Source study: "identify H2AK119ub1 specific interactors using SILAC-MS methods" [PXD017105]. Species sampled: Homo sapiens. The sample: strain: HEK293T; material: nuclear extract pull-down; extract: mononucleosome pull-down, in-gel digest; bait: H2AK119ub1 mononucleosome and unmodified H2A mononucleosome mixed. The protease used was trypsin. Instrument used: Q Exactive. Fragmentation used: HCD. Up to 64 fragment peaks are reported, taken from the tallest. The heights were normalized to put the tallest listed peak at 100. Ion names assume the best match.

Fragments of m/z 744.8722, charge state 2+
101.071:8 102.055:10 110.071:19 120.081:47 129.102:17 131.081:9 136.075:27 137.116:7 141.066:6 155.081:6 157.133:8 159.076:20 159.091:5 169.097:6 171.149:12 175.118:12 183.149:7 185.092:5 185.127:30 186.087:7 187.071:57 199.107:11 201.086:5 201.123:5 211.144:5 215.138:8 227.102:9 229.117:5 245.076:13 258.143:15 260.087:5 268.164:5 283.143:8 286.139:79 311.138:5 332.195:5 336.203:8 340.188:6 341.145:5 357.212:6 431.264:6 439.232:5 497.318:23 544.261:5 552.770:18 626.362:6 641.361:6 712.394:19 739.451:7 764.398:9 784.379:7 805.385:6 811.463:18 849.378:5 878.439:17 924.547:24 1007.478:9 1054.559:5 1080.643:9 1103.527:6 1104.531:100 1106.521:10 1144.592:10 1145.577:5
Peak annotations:
y9: 1104.531
b3: 286.139
b2: 187.071
immonium F: 120.081
y1: 185.127
a2: 159.076
y9^2+: 552.770
y7: 878.439
a3: 258.143
PE-CO internal: 199.107
immonium E: 102.055
PE internal: 227.102
y6: 764.398
y8: 1007.478
y3: 431.264
y2: 332.195
y9-NH3^2+: 544.261
EV-CO internal: 201.123
PEN internal: 341.145
EV internal: 229.117
Best match: GEVVPENGFEVFR[Label:13C(6)15N(4)]
Confidence: 0.99
Modifications: a heavy SILAC label on R13
Molecular formula: C61[13C]6H99N13[15N]4O21
Share of listed intensity explained: 53%
Organism: Homo sapiens
Measured neutral mass: 1487.730 Da